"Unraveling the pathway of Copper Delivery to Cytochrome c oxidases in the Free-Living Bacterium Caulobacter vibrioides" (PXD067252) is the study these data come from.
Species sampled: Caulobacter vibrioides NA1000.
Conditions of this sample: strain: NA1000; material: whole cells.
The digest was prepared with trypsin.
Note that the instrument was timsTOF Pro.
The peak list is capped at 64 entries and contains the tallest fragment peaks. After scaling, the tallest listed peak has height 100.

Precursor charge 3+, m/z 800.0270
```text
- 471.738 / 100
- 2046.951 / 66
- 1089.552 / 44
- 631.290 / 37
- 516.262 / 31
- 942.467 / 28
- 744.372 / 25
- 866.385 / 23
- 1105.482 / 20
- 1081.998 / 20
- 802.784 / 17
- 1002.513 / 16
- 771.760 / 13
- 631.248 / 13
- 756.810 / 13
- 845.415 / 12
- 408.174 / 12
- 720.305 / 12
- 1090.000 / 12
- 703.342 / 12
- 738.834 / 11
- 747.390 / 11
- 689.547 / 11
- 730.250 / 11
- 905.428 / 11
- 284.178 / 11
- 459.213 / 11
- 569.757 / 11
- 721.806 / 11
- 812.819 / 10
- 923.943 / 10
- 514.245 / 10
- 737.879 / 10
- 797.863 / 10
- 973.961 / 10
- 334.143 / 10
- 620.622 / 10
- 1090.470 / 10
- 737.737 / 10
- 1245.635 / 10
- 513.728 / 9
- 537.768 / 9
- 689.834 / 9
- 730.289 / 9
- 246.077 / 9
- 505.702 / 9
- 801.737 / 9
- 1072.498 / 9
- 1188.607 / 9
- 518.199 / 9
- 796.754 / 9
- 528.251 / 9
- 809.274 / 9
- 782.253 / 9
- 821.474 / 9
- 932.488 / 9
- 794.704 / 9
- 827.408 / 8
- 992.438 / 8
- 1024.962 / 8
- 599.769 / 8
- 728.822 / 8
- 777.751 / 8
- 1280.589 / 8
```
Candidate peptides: {"GYMTTIHSYTGDQ(+0.98)PTLDTMHK": "80%"}
Observed mass: 2397.059 Da
Fragment ions: 516.262 y4 | 631.290 y5 | 744.372 y6 | 845.415 y7 | 942.467 y8 | 471.738 y8²⁺ | 797.863 y14²⁺ | 866.385 y15²⁺ | 2046.951 y18 | 992.438 b18²⁺ | 827.408 y7-H2O | 720.305 b13-NH3²⁺ | 334.143 internal MTT